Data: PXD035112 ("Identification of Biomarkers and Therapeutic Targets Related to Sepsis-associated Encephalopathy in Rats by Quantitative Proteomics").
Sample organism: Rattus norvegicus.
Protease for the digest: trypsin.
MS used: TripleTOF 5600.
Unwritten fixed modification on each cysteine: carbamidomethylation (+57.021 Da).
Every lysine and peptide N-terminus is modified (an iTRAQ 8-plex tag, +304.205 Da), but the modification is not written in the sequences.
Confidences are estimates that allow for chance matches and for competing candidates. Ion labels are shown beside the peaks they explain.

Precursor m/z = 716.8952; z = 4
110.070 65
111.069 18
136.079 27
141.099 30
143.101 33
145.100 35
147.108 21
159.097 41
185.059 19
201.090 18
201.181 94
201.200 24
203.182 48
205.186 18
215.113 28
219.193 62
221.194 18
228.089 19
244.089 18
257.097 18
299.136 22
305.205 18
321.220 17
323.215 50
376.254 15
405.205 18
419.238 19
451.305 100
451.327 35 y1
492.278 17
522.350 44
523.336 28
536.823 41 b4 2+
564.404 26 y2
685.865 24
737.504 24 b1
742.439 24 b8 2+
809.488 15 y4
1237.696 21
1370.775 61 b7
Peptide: KMGFPSNIVDSAAENMIK
Probability correct: 90%
Lower-ranked matches: none
Mods: only the fixed ones | Precursor error: -6.5 ppm | Intensity explained: 18% | Backbone bonds with an ion: 7 of 17 | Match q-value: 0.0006 | Order not fixed by the main ion series: M2-F4, P5-N7, V9-E14, N15-M16